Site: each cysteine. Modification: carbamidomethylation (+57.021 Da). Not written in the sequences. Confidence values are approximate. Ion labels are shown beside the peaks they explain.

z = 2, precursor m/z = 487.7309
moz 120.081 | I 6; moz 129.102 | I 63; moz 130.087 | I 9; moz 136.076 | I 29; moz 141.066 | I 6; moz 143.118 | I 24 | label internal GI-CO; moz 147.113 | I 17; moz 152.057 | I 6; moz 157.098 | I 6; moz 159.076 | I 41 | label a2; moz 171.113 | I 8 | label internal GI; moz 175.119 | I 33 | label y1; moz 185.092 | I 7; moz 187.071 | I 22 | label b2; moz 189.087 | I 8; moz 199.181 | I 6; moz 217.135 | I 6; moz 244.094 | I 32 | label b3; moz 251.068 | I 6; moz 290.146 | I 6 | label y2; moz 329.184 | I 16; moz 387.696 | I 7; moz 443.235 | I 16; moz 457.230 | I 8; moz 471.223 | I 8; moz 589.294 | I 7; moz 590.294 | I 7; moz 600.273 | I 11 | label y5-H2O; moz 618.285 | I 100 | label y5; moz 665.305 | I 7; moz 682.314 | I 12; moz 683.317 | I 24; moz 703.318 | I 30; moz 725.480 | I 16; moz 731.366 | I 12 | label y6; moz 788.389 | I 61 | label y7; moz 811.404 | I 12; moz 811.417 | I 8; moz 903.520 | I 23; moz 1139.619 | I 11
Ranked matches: {"N[Deamidated]AGIEAQDR": "98%"}
Elemental formula: C38H63N13O17; Theoretical neutral mass: 973.4465 Da; Precursor mass error: +0.8 ppm; Matched intensity: 48%; Protein match: Isoform 2 of Synaptopodin (SYNPO, Q8N3V7-2); Protein positions: 670-678; Protein's organism: Homo sapiens

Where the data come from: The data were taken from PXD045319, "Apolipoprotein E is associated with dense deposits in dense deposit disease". The sample derives from Homo sapiens. Conditions of this sample: material: laser-microdissected glomeruli (FFPE kidney biopsy). The proteins underwent trypsin digestion.